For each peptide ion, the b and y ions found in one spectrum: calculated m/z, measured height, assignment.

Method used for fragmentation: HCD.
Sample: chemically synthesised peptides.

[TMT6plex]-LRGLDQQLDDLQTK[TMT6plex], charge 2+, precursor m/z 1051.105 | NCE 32
376.276 (33) [y1+];
477.323 (17) [y2+];
718.466 (50) [y4+];
784.488 (100) [b5+];
833.493 (50) [y5+];
1268.716 (50) [b9+];
1317.721 (50) [y9+];
1383.743 (50) [b10+]

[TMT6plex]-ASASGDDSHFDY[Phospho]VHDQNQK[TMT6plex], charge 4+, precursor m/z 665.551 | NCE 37
301.207 (11) [b1+];
376.276 (51) [y1+];
388.239 (8) [b2+];
459.276 (16) [b3+];
499.764 (26) [y6++];
504.334 (35) [y2+];
529.241 (29) [b9++];
546.308 (13) [b4+];
580.596 (27) [y11+++];
602.775 (18) [b10++];
609.607 (11) [y12+++];
618.377 (44) [y3+];
638.590 (31) [b15+++];
660.289 (45) [b11++];
670.814 (16) [y8++];
681.276 (10) [b16+++];
718.357 (41) [b6+];
728.327 (25) [y9++];
746.436 (30) [y4+];
781.804 (54) [b12++];
801.861 (48) [y10++];
831.338 (14) [b13++];
833.384 (100) [b7+];
861.463 (36) [y5+];
920.416 (75) [b8+];
998.522 (13) [y6+]

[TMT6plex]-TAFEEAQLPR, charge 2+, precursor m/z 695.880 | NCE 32
175.119 (29) [y1+];
272.172 (68) [y2+];
331.218 (76) [b1+];
385.256 (23) [y3+];
402.255 (61) [b2+];
513.314 (11) [y4+];
549.323 (39) [b3+];
584.352 (100) [y5+];
678.366 (73) [b4+];
713.394 (52) [y6+];
807.409 (84) [b5+];
842.437 (26) [y7+];
878.446 (52) [b6+];
989.505 (40) [y8+];
1006.504 (92) [b7+];
1060.542 (65) [y9+];
1119.588 (52) [b8+]

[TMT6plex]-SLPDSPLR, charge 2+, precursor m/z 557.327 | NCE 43
175.119 (58) [y1+];
288.203 (3) [y2+];
317.202 (51) [b1+];
385.256 (11) [y3+];
430.286 (47) [b2+];
472.288 (100) [y4+];
587.315 (2) [y5+];
642.366 (47) [b4+];
684.367 (11) [y6+];
729.398 (19) [b5+];
797.452 (3) [y7+];
826.451 (1) [b6+]

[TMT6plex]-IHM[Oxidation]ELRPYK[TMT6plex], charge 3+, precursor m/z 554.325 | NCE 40
240.660 (10) [b2++];
314.178 (5) [b3++];
318.700 (17) [y3++];
343.254 (50) [b1+];
376.276 (38) [y1+];
378.699 (6) [b4++];
396.750 (4) [y4++];
435.241 (2) [b5++];
453.292 (64) [y5++];
480.313 (47) [b2+];
513.292 (4) [b6++];
517.813 (9) [y6++];
539.339 (23) [y2+];
591.331 (1) [y7++];
636.392 (100) [y3+];
659.861 (3) [y8++];
756.391 (4) [b4+];
792.493 (1) [y4+];
905.577 (3) [y5+];
1034.620 (1) [y6+]

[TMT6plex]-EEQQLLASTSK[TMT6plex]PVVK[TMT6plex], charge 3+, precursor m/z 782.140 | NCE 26
336.236 (1) [y4++];
359.213 (8) [b1+];
376.276 (18) [y1+];
475.344 (9) [y2+];
488.255 (12) [b2+];
514.865 (8) [y5++];
558.381 (10) [y6++];
574.413 (3) [y3+];
608.905 (8) [y7++];
616.314 (6) [b3+];
652.421 (21) [y8++];
671.465 (67) [y4+];
687.940 (18) [y9++];
744.482 (10) [y10++];
801.024 (12) [y11++];
837.477 (100) [b11++];
857.457 (11) [b5+];
865.053 (6) [y12++];
886.004 (2) [b12++];
929.082 (12) [y13++];
935.538 (12) [b13++];
970.541 (10) [b6+];
985.072 (17) [b14++];
993.604 (17) [y14++];
1028.723 (3) [y5+];
1041.578 (10) [b7+];
1115.755 (3) [y6+];
1128.610 (4) [b8+];
1216.803 (3) [y7+];
1303.835 (4) [y8+];
1374.872 (2) [y9+]

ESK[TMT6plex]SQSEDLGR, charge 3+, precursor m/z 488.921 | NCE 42
175.119 (48) [y1+];
217.082 (14) [b2+];
232.140 (23) [y2+];
345.224 (100) [y3+];
460.251 (34) [y4+];
574.340 (12) [b3+];
589.294 (22) [y5+];
624.841 (5) [y9++];
676.326 (72) [y6+];
891.417 (7) [y8+]